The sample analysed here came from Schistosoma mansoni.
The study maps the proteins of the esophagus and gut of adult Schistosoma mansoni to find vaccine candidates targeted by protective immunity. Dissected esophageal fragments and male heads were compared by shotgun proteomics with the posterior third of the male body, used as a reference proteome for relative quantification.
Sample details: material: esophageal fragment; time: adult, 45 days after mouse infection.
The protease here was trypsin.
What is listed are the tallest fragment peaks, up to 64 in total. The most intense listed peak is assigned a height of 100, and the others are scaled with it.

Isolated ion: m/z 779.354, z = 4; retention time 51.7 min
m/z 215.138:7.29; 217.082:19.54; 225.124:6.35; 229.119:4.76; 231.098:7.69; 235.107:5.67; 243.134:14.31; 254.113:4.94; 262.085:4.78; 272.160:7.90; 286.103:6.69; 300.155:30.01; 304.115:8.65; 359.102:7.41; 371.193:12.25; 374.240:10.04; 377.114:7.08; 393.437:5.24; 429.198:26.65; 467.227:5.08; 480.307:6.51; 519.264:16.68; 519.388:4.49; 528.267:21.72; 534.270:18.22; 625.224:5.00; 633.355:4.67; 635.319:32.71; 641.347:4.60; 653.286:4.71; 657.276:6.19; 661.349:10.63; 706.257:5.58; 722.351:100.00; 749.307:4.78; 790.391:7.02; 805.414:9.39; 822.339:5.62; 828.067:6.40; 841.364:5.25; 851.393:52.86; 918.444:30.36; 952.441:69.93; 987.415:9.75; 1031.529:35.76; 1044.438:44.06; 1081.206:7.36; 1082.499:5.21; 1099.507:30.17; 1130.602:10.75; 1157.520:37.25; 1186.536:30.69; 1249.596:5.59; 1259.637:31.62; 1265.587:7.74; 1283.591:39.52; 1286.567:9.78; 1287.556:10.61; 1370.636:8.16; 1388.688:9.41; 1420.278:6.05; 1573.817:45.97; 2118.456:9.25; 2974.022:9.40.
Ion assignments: 374.24: y3; 534.27: y4; 635.32: y5; 722.35: y6; 851.39: y7; 952.44: y8; 1099.51: y9; 1186.54: y10; 1283.59: y11; 1370.64: y12; 987.42: b8; 1044.44: b9; 1157.52: b10; 1286.57: b11; 467.23: b12+++; 1265.59: y11-H2O; 822.34: b7-H2O; 215.14: int IE-CO; 217.08: int ES; 225.12: int IE-H2O; 231.10: int TE; 235.11: int SF; 243.13: int IE; 262.09: int TC(+57.02); 286.10: int SES-H2O; 300.16: int GIE; 304.12: int SES
Candidate: SKHEENDFGIELESESPSFTESTC(+57.02)NIK, 0.99
Mods: carbamidomethylation on C24
Molecular formula: C131H200N34O52S
Calculated mass: 3113.3772 Da
Share of listed intensity explained: 60%
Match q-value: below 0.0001
Protein match: Ubiquitin-like modifier-activating enzyme 5 (G4VPP3)
Position in protein: 357-383
Species: Schistosoma mansoni
Precursor neutral mass: 3113.387 Da